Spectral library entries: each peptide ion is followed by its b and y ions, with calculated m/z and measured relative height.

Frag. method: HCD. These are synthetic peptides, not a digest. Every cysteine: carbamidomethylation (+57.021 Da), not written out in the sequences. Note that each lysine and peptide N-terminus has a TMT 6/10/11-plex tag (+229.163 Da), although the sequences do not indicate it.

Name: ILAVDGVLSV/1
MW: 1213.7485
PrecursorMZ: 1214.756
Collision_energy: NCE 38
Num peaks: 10
205.118 1 y2
343.254 83 b1
456.338 90 b2
527.375 100 b3
626.444 26 b4
741.471 59 b5
798.492 57 b6
897.561 22 b7
1010.645 5 b8
1097.677 1 b9

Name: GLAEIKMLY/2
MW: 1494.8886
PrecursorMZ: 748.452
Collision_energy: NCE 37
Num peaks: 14
182.081 3 y1
287.192 23 b1
400.276 31 b2
471.313 26 b3
535.852 69 b6^2
600.355 79 b4
601.373 100 b7^2
657.915 59 b8^2
713.440 40 b5
783.464 31 y4
896.548 32 y5
1025.590 17 y6
1096.627 26 y7
1209.711 11 y8

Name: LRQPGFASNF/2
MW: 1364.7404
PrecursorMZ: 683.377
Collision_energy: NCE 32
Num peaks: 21
166.086 14 y1
280.129 19 y2
343.254 9 b1
367.161 6 y3
391.248 8 b5^2
438.198 2 y4
464.782 30 b6^2
499.355 18 b2
500.301 37 b7^2
543.817 46 b8^2
600.838 100 b9^2
627.414 24 b3
724.467 3 b4
739.341 25 y7
781.488 8 b5
867.400 3 y8
928.557 18 b6
999.594 23 b7
1023.501 13 y9
1086.626 19 b8
1200.669 5 b9

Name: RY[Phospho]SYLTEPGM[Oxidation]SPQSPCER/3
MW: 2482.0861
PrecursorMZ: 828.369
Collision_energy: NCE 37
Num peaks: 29
175.119 20 y1
281.126 4 y4^2
304.162 5 y2
386.271 4 b1
437.198 18 y7^2
440.202 17 b4^2
464.192 3 y3
480.714 2 y8^2
496.744 23 b5^2
547.268 18 b6^2
561.245 42 y4
611.789 60 b7^2
631.269 19 y11^2
648.277 35 y5
660.315 13 b8^2
688.826 22 b9^2
716.333 4 b3
762.344 6 b10^2
776.336 12 y6
873.388 100 y7
879.396 13 b4
960.420 36 y8
992.480 12 b5
1093.528 3 b6
1107.456 3 y9
1164.477 4 y10
1222.571 27 b7
1261.530 12 y11
1376.645 4 b9